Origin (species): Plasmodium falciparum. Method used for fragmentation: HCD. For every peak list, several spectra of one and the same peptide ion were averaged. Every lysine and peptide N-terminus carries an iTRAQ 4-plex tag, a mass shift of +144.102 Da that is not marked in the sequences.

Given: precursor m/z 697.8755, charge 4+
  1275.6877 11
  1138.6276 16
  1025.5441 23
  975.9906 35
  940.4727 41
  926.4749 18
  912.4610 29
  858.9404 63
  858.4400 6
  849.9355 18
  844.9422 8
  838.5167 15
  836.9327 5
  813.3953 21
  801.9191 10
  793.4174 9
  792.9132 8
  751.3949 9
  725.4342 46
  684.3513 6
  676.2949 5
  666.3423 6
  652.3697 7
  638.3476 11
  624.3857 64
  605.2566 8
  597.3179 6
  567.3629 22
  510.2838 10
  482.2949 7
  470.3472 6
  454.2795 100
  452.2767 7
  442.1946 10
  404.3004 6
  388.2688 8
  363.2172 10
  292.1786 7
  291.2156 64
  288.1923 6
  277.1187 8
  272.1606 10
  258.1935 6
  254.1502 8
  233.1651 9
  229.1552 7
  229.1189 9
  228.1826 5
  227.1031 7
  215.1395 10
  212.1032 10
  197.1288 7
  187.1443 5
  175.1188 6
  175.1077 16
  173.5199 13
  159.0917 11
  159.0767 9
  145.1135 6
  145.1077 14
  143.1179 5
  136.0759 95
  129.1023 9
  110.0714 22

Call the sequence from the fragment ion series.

Taking the precursor at m/z 697.8755 with its charge of 4+, we get a neutral mass of 2787.473 Da.

y series (read from the C-terminus; start 19.018, water plus a proton):
y1 291.2156: +272.1978 = K(+144.10)
y2 454.2795: +163.0639 = Y
y3 567.3629: +113.0834 = L/I
y4 624.3857: +57.0228 = G
y5 725.4342: +101.0485 = T
y6 838.5167: +113.0825 = L/I
Last y ion to whole peptide (MH+): 1949.96 = a gap, left open

For the b series, read from the N-terminus and start from a proton (1.007):
b1 292.1786: +291.1713 = F with the terminal +144.10
b2 363.2172: +71.0386 = A
b3 510.2838: +147.0666 = F
b4 597.3179: +87.0341 = S
b5 684.3513: +87.0334 = S
b6 813.3953: +129.0440 = E
b7 912.4610: +99.0657 = V
b8 1025.5441: +113.0831 = L/I
b9 1138.6276: +113.0835 = L/I
b10 1275.6877: +137.0601 = H

The complement of y 838.5167 lies 675.28 from b 1275.6877: a gap, left open

That gives FAFSSEVLLH[gap 675.28]LTGLYK; these steps do not settle the rest. L is written for L/I.

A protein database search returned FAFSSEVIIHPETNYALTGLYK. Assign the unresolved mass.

PETNYA accounts for the 675.28 gap (calc. 675.286).
Whole peptide: calculated 2787.473 Da, measured 2787.473.

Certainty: 0.99
Annotation: immonium H (110.0714), immonium Y (136.0759), intact tag (145.1077), int. TG (159.0767), int. LT-CO (187.1443), int. LT-H2O (197.1288), int. LT (215.1395), int. PE (227.1031), int. EV (229.1189), int. LTG-H2O (254.1502), int. LTG (272.1606), y1 (291.2156), b1 (292.1786), b2 (363.2172), int. PETN (442.1946), y2 (454.2795), b3 (510.2838), y3 (567.3629), b4 (597.3179), int. PETNY (605.2566), y4 (624.3857), b10²⁺ (638.3476), b5-H2O (666.3423), int. PETNYA (676.2949), b5 (684.3513), y5 (725.4342), b12²⁺ (751.3949), b13-H2O²⁺ (792.9132), b13-H2O²⁺ M+1 (793.4174), b13²⁺ (801.9191), b6 (813.3953), y6 (838.5167), b14-H2O²⁺ (849.9355), b14²⁺ (858.9404), b7 (912.4610), b15²⁺ (940.4727), b16²⁺ (975.9906), b8 (1025.5441), b9 (1138.6276), b10 (1275.6877)